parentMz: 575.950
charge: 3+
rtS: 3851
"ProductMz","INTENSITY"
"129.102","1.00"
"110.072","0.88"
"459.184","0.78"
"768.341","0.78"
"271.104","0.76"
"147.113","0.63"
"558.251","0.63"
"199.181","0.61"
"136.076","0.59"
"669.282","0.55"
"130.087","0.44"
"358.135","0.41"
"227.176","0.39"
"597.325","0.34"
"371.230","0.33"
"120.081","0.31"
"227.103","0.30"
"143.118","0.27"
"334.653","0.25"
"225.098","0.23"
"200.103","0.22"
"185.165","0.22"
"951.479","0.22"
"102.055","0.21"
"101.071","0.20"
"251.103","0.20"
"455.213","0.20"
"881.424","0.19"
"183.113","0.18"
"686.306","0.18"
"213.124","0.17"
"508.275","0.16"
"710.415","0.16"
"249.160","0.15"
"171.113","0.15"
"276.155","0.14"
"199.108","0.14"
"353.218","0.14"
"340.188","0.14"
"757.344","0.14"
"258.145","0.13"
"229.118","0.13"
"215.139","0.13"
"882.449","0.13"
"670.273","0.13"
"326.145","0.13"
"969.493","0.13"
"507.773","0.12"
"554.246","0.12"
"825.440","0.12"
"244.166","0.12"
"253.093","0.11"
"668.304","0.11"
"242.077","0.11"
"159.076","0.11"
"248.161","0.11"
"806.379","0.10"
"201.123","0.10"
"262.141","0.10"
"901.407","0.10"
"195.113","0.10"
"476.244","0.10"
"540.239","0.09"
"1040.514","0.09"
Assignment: KIEPELDGSAQVTSHD [99%]
Mods: none
Calculated monoisotopic mass: 1724.8217 Da
Matched intensity: 54%
Bonds covered: 11 of 15
Protein match: Glucose-6-phosphate isomerase (GPI, P06744)
Residues: 524-539
Species: Homo sapiens
Marked peaks: 271.10 y2 +HD, 358.14 y3 +S, 459.18 y4 +T, 558.25 y5 +V, 686.31 y6 +Q, 757.34 y7 +A, 901.41 y9 +GS, 371.23 b3 +KIE, 597.33 b5 +PE, 710.42 b6 +L, 825.44 b7 +D, 882.45 b8 +G, 969.49 b9 +S, 1040.51 b10 +A, 253.09 y2-H2O, 540.24 y5-H2O, 668.30 y6-H2O, 669.28 y6-NH3, 334.65 y6-H2O++, 353.22 b3-H2O, 951.48 b9-H2O, 476.24 b9-H2O++, 159.08 int. SA, 183.11 int. VT-H2O, 199.11 int. EP-CO, 200.10 int. AQ, 201.12 int. VT, 225.10 int. SH, 227.10 int. EP, 229.12 int. LD, 326.15 int. TSH, 340.19 int. IEP, 455.21 int. PELD, 101.07 imm(Q), 102.06 imm(E), 110.07 imm(H)

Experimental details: The sample derives from Homo sapiens. Experimental condition: method: Q Exactive, LC-MS/MS. The method of fragmentation was HCD.